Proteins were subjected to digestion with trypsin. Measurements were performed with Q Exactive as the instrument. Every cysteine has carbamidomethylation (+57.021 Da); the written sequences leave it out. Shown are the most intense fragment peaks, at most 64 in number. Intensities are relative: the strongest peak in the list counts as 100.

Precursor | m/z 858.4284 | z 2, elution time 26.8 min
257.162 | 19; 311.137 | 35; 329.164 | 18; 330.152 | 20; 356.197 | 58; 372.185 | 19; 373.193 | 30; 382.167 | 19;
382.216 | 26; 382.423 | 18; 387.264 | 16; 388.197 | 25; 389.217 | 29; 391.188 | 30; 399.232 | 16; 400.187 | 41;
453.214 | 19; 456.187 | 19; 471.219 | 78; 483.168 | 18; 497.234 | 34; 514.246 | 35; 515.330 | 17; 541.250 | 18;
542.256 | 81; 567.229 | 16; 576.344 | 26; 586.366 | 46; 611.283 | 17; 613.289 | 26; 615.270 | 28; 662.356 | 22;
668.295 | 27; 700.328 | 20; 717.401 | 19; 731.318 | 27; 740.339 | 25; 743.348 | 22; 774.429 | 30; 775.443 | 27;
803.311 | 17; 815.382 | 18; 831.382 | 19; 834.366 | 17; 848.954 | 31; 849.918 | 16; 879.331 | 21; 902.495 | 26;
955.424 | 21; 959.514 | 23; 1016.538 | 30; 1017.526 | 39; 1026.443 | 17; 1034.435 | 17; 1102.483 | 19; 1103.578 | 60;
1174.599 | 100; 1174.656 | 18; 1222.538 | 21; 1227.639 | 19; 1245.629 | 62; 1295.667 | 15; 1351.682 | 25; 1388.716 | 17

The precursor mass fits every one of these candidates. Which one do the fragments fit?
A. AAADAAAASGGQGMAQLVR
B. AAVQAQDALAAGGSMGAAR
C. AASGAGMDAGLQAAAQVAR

Candidate A. Matched b and y ion counts: 16 for A, 0 for B and 0 for C.

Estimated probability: 99%
Matched peaks: 257.162 [y2-NH3]; 311.137 [b4-H2O]; 372.185 [a5]; 382.167 [b5-H2O]; 387.264 [y3]; 400.187 [b5]; 453.214 [b6-H2O]; 471.219 [b6]; 515.330 [y4]; 542.256 [b7]; 586.366 [y5]; 613.289 [b8]; 700.328 [b9]; 717.401 [y6]; 743.348 [y16-NH3(2+)]; 774.429 [y7]; 849.918 [prec-NH3(2+)]; 902.495 [y8]; 959.514 [y9]; 1016.538 [y10]; 1103.578 [y11]; 1174.599 [y12]; 1227.639 [y13-H2O]; 1245.629 [y13]